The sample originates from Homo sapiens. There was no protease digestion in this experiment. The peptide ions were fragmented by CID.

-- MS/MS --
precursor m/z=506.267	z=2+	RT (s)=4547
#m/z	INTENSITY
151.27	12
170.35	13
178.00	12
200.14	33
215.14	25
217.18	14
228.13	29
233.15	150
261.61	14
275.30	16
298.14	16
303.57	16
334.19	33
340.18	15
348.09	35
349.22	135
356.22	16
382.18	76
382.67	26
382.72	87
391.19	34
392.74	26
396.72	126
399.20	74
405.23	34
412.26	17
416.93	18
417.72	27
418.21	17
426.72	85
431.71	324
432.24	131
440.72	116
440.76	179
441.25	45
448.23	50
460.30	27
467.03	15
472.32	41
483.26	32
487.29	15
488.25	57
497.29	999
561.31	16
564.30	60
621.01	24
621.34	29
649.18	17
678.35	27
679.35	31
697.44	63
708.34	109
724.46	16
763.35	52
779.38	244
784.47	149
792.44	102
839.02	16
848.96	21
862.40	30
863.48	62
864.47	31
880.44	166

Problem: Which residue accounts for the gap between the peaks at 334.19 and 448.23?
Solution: Observed difference: 114.04. Matching residue: asparagine (N). Residue mass: 114.04.

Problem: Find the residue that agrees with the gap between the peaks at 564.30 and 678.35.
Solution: Delta = 114.05; match: asparagine (N) (residue mass 114.04).

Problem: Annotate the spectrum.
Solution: y2 +TL at 233.15, y5 +PYA at 564.30, y6 +N at 678.35, b3 +VPH at 334.19, b4 +N at 448.23, b6 +PY at 708.34, b7 +A at 779.38, b8 +T at 880.44, b8^2 at 440.72, y2-18 at 215.14, y7-18^2 at 399.20, b8-18^2 at 431.71

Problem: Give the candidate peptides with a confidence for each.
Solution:
1. VPHNPYATL (prob. 0.99)

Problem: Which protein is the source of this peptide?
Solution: FERM domain-containing protein 4B (FRMD4B, Q9Y2L6), residues 865 to 873.

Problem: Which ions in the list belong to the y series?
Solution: y2, y5 and y6.

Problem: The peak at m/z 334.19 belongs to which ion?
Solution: You are looking at b3 at m/z 334.19, which corresponds to the first 3 residues (VPH), charge 1+.

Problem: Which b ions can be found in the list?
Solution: b3, b4, b6, b7 and b8.